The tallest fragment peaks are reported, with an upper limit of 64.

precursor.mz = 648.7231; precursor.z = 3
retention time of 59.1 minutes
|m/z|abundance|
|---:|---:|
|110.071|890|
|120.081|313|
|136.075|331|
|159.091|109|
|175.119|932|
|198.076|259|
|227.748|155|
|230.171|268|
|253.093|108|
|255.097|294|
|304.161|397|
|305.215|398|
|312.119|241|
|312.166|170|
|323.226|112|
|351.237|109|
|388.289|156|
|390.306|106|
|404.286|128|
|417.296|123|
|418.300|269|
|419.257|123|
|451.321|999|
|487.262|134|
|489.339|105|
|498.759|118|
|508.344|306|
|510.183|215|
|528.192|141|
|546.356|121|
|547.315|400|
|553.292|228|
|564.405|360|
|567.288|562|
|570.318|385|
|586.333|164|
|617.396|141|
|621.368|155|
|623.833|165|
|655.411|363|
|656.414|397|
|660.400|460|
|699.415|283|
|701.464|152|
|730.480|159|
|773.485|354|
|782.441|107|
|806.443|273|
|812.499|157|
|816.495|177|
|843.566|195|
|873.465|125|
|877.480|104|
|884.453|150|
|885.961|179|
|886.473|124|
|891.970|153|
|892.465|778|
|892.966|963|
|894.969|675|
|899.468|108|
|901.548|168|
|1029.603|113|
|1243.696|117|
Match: [TMTpro]-NQLLQQVDHLK[TMTpro]
Confidence: 0.99
Other possibilities: n/a
Chemical formula: C74[13C]14H148N20[15N]4O24
Calculated monoisotopic mass: 1943.1449 Da
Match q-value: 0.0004
Protein's organism: Homo sapiens
Measured neutral mass: 1943.147 Da
Order not fixed by the main ion series: none
Peaks accounted for:
110.071 H immonium
305.215 cleaved tag
351.237 y3++
419.257 b1
451.321 y1
547.315 b2
564.405 y2
660.400 b3
701.464 y3
773.485 b4
816.495 y4
901.548 b5
1029.603 b6
1243.696 b8

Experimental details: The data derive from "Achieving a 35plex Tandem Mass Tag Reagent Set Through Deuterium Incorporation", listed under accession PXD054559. The sample was sourced from Homo sapiens. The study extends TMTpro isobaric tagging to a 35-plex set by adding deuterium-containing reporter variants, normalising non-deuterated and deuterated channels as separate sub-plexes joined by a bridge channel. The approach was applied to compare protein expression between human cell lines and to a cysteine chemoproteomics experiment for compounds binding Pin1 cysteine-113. The sample: material: cells. Proteolysis: trypsin. These are HCD spectra.